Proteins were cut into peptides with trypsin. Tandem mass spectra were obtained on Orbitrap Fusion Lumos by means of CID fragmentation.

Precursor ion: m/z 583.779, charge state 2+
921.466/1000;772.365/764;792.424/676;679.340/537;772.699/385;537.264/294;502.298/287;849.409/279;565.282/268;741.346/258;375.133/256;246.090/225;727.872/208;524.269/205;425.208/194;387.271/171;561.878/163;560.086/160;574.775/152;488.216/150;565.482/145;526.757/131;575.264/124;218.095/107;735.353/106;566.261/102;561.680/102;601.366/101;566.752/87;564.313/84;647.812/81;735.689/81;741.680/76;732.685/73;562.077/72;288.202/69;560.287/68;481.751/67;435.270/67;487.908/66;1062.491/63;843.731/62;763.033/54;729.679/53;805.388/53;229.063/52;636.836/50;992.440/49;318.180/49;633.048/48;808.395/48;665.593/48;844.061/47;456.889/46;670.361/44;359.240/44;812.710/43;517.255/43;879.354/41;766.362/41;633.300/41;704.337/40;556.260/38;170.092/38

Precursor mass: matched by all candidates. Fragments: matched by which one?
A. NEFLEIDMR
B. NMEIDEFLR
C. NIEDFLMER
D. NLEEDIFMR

Answer: B
Count the b and y ions that match: 3 for A, 12 for B, 2 for C and 2 for D.

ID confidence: almost certain
Matched peaks:
mz,ion
288.202,y2
435.270,y3
564.313,y4
679.340,y5
792.424,y6
921.466,y7
526.757,y8 2+
246.090,b2
375.133,b3
488.216,b4
879.354,b7
992.440,b8
229.063,b2-NH3
218.095,a2
574.775,precursor-H2O 2+
575.264,precursor-NH3 2+